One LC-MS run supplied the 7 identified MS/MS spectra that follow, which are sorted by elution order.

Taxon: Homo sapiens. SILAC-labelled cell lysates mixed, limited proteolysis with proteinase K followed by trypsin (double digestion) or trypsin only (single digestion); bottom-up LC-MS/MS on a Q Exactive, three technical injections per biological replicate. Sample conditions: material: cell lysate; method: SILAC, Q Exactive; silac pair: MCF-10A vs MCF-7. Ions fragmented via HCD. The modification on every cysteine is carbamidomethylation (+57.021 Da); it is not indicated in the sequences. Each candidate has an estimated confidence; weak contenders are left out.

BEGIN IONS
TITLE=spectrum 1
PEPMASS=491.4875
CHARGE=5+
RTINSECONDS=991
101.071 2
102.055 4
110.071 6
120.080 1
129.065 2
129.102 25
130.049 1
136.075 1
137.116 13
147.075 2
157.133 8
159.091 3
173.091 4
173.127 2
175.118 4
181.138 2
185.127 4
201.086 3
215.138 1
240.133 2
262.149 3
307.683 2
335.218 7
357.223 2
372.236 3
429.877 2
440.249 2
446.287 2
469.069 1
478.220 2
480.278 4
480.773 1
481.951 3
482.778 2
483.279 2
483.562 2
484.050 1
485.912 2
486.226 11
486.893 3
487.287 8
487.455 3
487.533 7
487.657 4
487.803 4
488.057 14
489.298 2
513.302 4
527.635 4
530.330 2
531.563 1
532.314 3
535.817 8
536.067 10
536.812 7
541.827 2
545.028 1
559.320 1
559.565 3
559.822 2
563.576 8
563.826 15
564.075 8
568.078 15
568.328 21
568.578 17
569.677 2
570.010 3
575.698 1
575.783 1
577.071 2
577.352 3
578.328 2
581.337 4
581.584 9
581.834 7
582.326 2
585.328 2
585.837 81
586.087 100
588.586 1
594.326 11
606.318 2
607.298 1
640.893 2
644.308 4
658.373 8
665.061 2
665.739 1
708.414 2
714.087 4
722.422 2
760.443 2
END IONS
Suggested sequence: IAEFKRKHKKDISENKRAVR
Estimated confidence: very likely, 90%
Theoretical neutral mass: 2452.4139 Da; Explained intensity: 13%; Protein match: Heat shock cognate 71 kDa protein (HSPA8, P11142); Neutral mass: 2452.401 Da
Peak assignments:
102.06: imm. E
110.07: imm. H
120.08: imm. F
157.13: a2+
175.12: y1+
185.13: b2+
372.24: y6++
481.95: y12+++
527.64: y13+++
536.81: y9++
585.33: y10-H2O++
594.33: y10++
658.37: y11++
665.06: y16+++
714.09: y17+++
722.42: y12++
760.44: b19+++

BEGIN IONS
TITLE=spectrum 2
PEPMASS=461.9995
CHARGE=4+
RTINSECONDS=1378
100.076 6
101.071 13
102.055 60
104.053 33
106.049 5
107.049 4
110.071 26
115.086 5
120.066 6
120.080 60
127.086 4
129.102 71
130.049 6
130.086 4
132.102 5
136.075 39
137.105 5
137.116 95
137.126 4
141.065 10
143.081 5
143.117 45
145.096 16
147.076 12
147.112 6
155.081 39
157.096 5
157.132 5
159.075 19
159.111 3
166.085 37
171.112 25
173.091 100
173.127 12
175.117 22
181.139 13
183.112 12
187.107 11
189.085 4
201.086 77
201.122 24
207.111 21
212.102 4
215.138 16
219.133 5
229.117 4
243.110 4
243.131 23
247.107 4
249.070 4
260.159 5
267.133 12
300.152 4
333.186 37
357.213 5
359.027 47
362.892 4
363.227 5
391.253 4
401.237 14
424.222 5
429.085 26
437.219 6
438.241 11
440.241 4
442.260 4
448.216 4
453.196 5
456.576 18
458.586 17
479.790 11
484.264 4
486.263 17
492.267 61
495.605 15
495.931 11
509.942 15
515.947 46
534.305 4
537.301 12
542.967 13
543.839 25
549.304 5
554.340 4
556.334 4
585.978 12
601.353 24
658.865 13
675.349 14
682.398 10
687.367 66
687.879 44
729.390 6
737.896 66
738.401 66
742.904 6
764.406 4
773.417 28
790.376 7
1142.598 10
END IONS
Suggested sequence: AEVATGDDKKRIIDSAR
Estimated confidence: near certain, 99%
Theoretical neutral mass: 1843.9752 Da; Explained intensity: 40%; Protein match: 14-3-3 protein sigma (SFN, P31947); Neutral mass: 1843.969 Da
Peak assignments:
102.06: imm. E
173.09: a2+
175.12: y1+
201.09: b2+
300.15: b3+
333.19: y3+
362.89: y9+++
401.24: y10+++
448.22: y4+
458.59: y12+++
479.79: y8++
492.27: y13+++
515.95: y14+++
543.84: y9++
601.35: y10++
658.87: y11++
687.37: y12++
729.39: y13-NH3++
737.90: y13++
738.40: y13++ isotope
764.41: y14-H2O++
773.42: y14++

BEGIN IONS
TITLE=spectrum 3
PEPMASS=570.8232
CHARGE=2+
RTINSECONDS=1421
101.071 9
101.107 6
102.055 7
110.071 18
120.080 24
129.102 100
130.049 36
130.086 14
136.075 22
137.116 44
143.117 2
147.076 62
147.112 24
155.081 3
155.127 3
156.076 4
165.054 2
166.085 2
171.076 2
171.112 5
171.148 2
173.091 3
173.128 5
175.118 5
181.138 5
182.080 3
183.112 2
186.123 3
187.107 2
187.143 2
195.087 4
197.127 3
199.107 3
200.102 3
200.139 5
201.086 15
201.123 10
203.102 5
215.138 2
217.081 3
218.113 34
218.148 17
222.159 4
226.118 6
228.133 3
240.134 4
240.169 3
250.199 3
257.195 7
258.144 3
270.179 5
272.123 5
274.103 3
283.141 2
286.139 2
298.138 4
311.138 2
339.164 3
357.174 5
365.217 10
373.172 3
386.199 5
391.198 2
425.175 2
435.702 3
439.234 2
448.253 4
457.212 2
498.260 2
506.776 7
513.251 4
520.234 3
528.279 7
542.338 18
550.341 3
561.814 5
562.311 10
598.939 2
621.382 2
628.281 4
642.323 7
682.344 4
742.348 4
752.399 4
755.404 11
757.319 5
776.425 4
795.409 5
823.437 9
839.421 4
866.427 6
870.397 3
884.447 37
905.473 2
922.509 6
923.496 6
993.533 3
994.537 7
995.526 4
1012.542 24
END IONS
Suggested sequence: KKELNYFAK
Estimated confidence: near certain, 99%
Theoretical neutral mass: 1139.6339 Da; Explained intensity: 46%; Protein match: Phosphoglycerate kinase 1 (PGK1, P00558); Neutral mass: 1139.632 Da
Peak assignments:
101.11: a1+
102.06: imm. E
120.08: imm. F
129.10: y1-H2O+
130.09: y1-NH3+
136.08: imm. Y
147.11: y1+
200.14: y2-H2O+
201.12: y2-NH3+
218.15: y2+
240.17: b2-NH3+
257.20: b2+
339.16: int ELN-H2O
357.17: int ELN
365.22: y3+
391.20: int LNY
498.26: y8-NH3++
506.78: y8++
520.23: int ELNY
528.28: y4+
561.81: precursor-H2O++
562.31: precursor-NH3++
642.32: y5+
755.40: y6+
776.43: b6+
884.45: y7+
923.50: b7+
994.54: b8+
1012.54: y8+

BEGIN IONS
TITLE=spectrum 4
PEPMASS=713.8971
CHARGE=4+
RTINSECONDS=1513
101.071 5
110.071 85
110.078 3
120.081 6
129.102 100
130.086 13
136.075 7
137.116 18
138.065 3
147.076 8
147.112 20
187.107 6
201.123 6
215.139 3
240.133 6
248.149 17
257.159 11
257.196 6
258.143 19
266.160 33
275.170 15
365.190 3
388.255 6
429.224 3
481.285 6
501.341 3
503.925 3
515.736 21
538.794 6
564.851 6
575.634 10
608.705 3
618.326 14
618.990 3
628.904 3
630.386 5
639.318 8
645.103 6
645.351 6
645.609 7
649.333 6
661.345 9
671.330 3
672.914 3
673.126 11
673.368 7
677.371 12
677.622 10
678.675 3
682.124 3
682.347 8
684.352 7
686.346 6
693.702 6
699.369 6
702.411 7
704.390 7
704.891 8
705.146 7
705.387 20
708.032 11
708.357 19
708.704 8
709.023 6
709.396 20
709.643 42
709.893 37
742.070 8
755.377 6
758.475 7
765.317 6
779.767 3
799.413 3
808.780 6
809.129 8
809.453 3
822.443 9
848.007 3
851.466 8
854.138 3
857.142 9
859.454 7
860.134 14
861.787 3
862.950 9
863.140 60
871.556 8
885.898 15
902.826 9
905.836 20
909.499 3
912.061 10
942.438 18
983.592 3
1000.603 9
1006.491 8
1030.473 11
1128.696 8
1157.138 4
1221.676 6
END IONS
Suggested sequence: HKYSGREGDKHTLSKKELKELIQK
Estimated confidence: near certain, 99%
Theoretical neutral mass: 2851.5668 Da; Explained intensity: 66%; Protein match: Protein S100-A6 (S100A6, P06703); Neutral mass: 2851.559 Da
Peak assignments:
101.07: imm. Q
110.07: imm. H
129.10: y1-H2O+
130.09: y1-NH3+
136.08: imm. Y
147.11: y1+
201.12: int LS
215.14: int TL
248.15: b2-H2O+
257.16: y2-H2O+
257.20: int KK
258.14: y2-NH3+
266.16: b2+
275.17: y2+
365.19: b6++
388.26: y3+
429.22: b3+
501.34: y4+
503.93: b13+++
515.74: b9++
564.85: y9++
575.63: b15+++
618.33: b16+++
628.90: y10++
630.39: y5+
639.32: b11-H2O++
661.35: b17+++
709.40: precursor-H2O++++
709.64: precursor-NH3++++
709.89: precursor-NH3++++ isotope
755.38: b13++
758.48: y6+
779.77: y20+++
808.78: y21+++
822.44: b21+++
848.01: y14++
860.13: b22+++
862.95: b15++
863.14: y22+++
871.56: y7+
902.83: b23+++
905.84: y23+++
912.06: y15++
983.59: y8-NH3+
1000.60: y8+
1030.47: b9+
1128.70: y9+

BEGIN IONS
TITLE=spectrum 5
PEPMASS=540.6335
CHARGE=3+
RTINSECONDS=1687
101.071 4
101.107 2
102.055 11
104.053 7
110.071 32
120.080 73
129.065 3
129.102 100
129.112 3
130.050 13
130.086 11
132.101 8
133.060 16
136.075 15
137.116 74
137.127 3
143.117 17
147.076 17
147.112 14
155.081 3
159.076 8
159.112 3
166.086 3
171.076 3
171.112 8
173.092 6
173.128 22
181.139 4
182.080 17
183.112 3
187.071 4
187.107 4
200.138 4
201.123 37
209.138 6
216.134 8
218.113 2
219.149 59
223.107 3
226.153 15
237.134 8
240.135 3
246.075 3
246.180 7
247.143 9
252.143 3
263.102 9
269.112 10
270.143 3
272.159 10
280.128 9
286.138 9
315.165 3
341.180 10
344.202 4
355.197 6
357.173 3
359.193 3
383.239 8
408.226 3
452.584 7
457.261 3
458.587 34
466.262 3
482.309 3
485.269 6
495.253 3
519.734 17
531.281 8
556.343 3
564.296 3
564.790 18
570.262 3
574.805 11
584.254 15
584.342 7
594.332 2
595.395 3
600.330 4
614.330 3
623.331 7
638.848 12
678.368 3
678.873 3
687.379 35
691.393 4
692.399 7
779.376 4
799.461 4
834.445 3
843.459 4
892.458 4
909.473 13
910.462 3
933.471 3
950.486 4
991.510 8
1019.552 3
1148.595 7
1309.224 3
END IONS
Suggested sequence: FVPKETGEHLVHVK
Estimated confidence: near certain, 99%
Theoretical neutral mass: 1618.8831 Da; Explained intensity: 44%; Protein match: Filamin-A (FLNA, P21333); Neutral mass: 1618.879 Da
Peak assignments:
101.11: imm. K
102.06: imm. E
110.07: imm. H
120.08: imm. F
129.10: y1-H2O+
130.09: y1-NH3+
147.11: y1+
219.15: a2+
246.18: y2+
247.14: b2+
341.18: int KET-H2O
344.20: b3+
355.20: int PKE
359.19: int KET
383.24: y3+
458.59: y12+++
482.31: y4+
574.81: y10++
595.40: y5+
638.85: y11++
678.37: y12-H2O++
678.87: y12-NH3++
687.38: y12++
1019.55: y9+
1148.60: y10+

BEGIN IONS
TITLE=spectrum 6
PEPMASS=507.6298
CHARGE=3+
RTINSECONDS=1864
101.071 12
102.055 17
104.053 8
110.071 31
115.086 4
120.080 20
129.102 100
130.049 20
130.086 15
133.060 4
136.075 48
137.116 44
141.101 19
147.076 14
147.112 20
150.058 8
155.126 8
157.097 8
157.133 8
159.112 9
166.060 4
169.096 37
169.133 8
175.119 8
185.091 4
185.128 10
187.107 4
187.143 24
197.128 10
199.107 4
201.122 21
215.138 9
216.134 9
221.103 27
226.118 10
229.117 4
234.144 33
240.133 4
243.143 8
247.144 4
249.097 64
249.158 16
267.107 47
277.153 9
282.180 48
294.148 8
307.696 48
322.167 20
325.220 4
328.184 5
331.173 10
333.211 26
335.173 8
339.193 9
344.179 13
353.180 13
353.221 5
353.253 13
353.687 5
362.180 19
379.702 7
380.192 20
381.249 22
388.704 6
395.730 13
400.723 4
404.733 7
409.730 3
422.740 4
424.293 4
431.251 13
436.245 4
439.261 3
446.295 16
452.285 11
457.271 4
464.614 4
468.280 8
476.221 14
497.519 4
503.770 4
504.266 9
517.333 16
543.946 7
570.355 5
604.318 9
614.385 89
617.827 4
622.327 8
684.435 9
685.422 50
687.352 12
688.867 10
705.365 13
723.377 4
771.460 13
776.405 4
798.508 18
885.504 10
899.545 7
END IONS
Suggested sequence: EHINKTIAPALVSK
Estimated confidence: near certain, 99%
Theoretical neutral mass: 1519.8722 Da; Explained intensity: 52%; Protein match: Alpha-enolase (ENO1, P06733); Neutral mass: 1519.868 Da
Peak assignments:
102.06: a1+
110.07: imm. H
129.10: y1-H2O+
130.09: y1-NH3+
147.11: y1+
215.14: y4-NH3++
216.13: y2-H2O+
234.14: y2+
240.13: int APA
249.10: b2-H2O+
267.11: b2+
282.18: int IAP
307.70: y6++
333.21: y3+
362.18: b3-H2O+
380.19: b3+
381.25: int PALV
409.73: b7-H2O++
446.30: y4+
464.61: y13+++
468.28: int PALVS
476.22: b4-H2O+
517.33: y5+
604.32: b5-H2O+
614.39: y6+
622.33: b5+
685.42: y7+
705.37: b6-H2O+
723.38: b6+
798.51: y8+
899.55: y9+

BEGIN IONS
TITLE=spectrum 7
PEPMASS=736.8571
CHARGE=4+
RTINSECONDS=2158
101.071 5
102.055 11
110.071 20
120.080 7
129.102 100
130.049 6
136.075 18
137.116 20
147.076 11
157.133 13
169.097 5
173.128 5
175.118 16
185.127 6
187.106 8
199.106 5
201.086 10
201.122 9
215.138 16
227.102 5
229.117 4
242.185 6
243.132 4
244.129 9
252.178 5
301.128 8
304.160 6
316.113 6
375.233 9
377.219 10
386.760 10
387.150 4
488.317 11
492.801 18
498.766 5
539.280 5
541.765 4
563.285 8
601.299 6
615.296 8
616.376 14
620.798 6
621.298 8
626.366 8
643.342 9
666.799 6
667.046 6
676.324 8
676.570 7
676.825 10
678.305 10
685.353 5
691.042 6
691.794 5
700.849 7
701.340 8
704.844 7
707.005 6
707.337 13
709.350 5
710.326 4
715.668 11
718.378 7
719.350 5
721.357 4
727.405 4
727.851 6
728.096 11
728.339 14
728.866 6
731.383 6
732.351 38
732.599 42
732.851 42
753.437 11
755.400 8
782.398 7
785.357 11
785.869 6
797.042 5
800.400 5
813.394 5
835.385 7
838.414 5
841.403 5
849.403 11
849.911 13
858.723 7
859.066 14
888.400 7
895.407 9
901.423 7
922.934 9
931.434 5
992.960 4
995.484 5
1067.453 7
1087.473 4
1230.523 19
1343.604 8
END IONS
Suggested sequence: ELKADKDYHFKVDN(+0.98)DENEHQLSLR
Estimated confidence: near certain, 98%
Theoretical neutral mass: 2943.3999 Da; Explained intensity: 45%; Protein match: Nucleophosmin (NPM1, P06748); Neutral mass: 2943.399 Da
Peak assignments:
101.07: imm. Q
102.06: a1+
110.07: imm. H
120.08: imm. F
136.08: imm. Y
175.12: y1+
215.14: a2+
243.13: b2+
375.23: y3+
377.22: y6++
488.32: y4+
498.77: y8++
539.28: b5-H2O+
541.77: b9-H2O++
563.29: y9++
615.30: b10-H2O++
616.38: y5+
620.80: y10++
621.30: y10++ isotope
676.32: y22++++
676.57: y22++++ isotope
676.83: y22++++ 2nd isotope
678.31: y11++
715.67: y17+++
728.87: b12-H2O++
732.35: precursor-H2O++++
732.60: precursor-NH3++++
732.85: precursor-NH3++++ isotope
753.44: y6+
782.40: b7-H2O+
785.36: y13++
800.40: b7+
849.40: y14++
849.91: y14++ isotope
858.72: y21+++
901.42: y22+++
922.93: y15++
1087.47: b18-H2O++